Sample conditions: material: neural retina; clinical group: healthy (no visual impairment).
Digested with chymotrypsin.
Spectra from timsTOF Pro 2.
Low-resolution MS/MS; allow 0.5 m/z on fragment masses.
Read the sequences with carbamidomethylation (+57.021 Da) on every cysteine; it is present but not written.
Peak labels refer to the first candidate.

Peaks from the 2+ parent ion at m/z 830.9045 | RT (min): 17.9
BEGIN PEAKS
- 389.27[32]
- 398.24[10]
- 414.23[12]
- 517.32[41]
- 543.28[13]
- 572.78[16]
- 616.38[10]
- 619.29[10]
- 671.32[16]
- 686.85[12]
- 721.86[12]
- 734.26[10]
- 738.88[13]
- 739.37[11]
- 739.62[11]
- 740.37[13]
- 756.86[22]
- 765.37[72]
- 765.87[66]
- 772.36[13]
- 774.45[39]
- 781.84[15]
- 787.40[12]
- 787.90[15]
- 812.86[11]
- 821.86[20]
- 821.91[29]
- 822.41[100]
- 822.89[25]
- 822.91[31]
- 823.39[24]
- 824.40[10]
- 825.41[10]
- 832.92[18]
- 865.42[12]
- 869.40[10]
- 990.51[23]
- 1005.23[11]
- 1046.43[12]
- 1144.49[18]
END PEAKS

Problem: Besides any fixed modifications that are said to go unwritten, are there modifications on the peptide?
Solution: No, nothing to report.

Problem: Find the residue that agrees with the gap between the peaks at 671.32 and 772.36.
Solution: Difference 101.04, in line with threonine (T) (residue mass 101.05).

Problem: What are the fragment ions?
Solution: 389.27 (y(3)) | 517.32 (y(4)) | 616.38 (y(5)) | 774.45 (y(7)) | 990.51 (y(9)) | 738.88 (y(13)(2+)) | 787.40 (y(14)(2+)) | 414.23 (b(4)) | 671.32 (b(6)) | 772.36 (b(7)) | 1144.49 (b(11)) | 765.37 (b(14)(2+)) | 869.40 (b(8)-H2O) | 821.91 (precursor-H2O(2+))

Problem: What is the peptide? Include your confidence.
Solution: SPQTQETDSAVQKEL, probability 99%

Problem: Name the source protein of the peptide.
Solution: Disco-interacting protein 2 homolog B (DIP2B, Q9P265), residues 53 to 67.